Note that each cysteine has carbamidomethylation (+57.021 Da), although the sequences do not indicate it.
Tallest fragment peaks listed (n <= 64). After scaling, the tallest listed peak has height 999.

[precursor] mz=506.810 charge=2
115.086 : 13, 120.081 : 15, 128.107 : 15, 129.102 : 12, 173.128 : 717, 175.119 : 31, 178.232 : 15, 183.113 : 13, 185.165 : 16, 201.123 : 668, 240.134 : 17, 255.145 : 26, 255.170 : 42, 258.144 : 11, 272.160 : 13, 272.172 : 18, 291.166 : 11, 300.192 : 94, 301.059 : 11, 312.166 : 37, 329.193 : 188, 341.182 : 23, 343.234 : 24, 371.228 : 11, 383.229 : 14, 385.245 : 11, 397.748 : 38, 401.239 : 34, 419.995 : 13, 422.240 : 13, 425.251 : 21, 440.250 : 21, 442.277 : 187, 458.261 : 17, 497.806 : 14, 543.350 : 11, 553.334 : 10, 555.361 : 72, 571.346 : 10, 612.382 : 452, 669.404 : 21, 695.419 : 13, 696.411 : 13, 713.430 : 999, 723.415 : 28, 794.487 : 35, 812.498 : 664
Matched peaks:
mz,ion
175.119,y1
272.172,y2
329.193,y3
442.277,y4
555.361,y5
612.382,y6
713.430,y7
812.498,y8
201.123,b2
300.192,b3
401.239,b4
458.261,b5
571.346,b6
255.145,y2-NH3
312.166,y3-NH3
425.251,y4-NH3
695.419,y7-H2O
794.487,y8-H2O
397.748,y8-H2O++
183.113,b2-H2O
383.229,b4-H2O
440.250,b5-H2O
553.334,b6-H2O
173.128,a2
543.350,a6
497.806,prec-H2O++
240.134,internal VTG-H2O
258.144,internal VTG
272.160,internal TGI
371.228,internal LVTG
385.245,internal TGIL
Match: SLVTGILGPR
Reliability: 0.99
Next best: n/a
Formula: C45H81N13O13 | Monoisotopic mass: 1011.6077 Da

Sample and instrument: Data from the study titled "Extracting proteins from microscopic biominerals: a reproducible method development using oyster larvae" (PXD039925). Source organism: Magallana hongkongensis. Method development for extracting proteins from microscopic biominerals, using the larval shells of the Hong Kong oyster. Shell proteins were extracted and analysed by bottom-up proteomics to establish a reproducible workflow. The sample: material: larval shell; time: larva. Protease: trypsin. Acquisition details: instrument Orbitrap Fusion Lumos, fragmentation HCD.